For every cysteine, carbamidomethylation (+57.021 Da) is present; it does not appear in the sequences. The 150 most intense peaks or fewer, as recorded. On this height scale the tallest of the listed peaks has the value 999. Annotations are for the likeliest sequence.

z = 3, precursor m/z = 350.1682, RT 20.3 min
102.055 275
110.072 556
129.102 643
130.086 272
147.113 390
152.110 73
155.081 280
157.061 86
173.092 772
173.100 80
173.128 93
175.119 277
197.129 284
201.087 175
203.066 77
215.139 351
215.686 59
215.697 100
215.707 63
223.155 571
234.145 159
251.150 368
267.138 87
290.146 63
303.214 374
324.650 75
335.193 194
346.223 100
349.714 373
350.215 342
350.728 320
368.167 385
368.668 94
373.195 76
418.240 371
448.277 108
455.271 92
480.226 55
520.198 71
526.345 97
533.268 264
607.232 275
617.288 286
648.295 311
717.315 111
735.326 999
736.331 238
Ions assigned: y(6) 735.326 | a(2) 173.092 | y(1)-H2O 129.102 | y(1) 147.113 | y(6)²⁺ 368.167 | y(2) 303.214 | y(3) 418.240 | y(5) 648.295 | imm E 102.055 | y(1)-NH3 130.086 | y(4) 533.268 | y(6) isotope 736.331 | b(2) 201.087 | y(6)-H2O 717.315 | y(6)²⁺ isotope 368.668 | y(4)²⁺ 267.138 | int. SD 203.066 | y(5)²⁺ 324.650 | y(2)²⁺ 152.110 | y(8)-H2O²⁺ 480.226
Putative peptide: AEISDDDRK
Posterior probability: 99%
Elemental formula: C41H69N13O19 | Calculated mass: 1047.4833 Da | Share of listed intensity explained: 51% | Bonds covered: 7 of 8 | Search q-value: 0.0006 | Specificity: one end was not made by the enzyme

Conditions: The peptides come from proteins digested with trypsin. Measurements were performed with Q Exactive HF as the instrument.